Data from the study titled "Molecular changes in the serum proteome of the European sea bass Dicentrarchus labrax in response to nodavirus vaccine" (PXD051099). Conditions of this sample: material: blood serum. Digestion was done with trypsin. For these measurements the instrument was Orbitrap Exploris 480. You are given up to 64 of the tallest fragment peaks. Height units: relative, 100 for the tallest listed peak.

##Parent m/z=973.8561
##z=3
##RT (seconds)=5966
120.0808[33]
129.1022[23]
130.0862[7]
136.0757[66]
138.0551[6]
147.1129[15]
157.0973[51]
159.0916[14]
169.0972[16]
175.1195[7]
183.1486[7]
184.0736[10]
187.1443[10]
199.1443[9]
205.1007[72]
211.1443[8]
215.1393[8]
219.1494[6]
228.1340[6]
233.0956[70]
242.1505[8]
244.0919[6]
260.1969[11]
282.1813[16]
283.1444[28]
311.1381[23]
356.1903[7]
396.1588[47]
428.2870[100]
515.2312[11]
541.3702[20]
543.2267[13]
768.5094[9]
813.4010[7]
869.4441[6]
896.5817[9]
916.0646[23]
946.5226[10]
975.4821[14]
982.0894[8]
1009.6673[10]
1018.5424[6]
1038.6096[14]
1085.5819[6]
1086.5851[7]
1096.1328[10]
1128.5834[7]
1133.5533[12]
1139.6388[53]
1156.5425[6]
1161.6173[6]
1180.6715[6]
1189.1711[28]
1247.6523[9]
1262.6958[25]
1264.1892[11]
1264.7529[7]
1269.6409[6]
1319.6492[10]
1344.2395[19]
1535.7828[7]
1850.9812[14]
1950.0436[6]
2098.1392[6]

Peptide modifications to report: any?
No modifications to list.

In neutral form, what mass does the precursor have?
2918.546 Da, where the mass equals 3 times (m/z − 1.00728).

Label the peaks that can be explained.
147.11 [y(1) +K], 260.20 [y(2) +L], 428.29 [y(4) +PA], 541.37 [y(5) +L], 768.51 [y(7) +NI], 916.06 [y(16)(2+)], 1038.61 [y(18)(2+) +NM], 1096.13 [y(19)(2+) +D], 1139.64 [y(20)(2+) +S], 1189.17 [y(21)(2+) +V], 1262.70 [y(22)(2+) +F], 1344.24 [y(23)(2+) +Y], 233.10 [b(2) +TM], 396.16 [b(3) +Y], 543.23 [b(4) +F], 1133.55 [b(19)(2+)], 129.10 [y(1)-H2O], 130.09 [y(1)-NH3], 205.10 [a(2)], 515.23 [a(4)], 169.10 [internal PA], 183.15 [internal PL-CO], 211.14 [internal PL], 228.13 [internal NI], 242.15 [internal LQ], 244.09 [internal NE], 282.18 [internal LPA], 283.14 [internal YF-CO], 311.14 [internal YF], 356.19 [internal LQN], 120.08 [immonium F], 136.08 [immonium Y]

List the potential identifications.
TMYFVSDNMPLRVNEILQNILPALK [0.99]

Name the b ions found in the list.
b2, b3, b4 and b19.

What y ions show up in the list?
y1, y2, y4, y5, y7, y16, y18, y19, y20, y21, y22 and y23.

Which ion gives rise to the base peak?
m/z 428.2870 corresponds to y(4), i.e. the last 4 residues (PALK), charge 1+.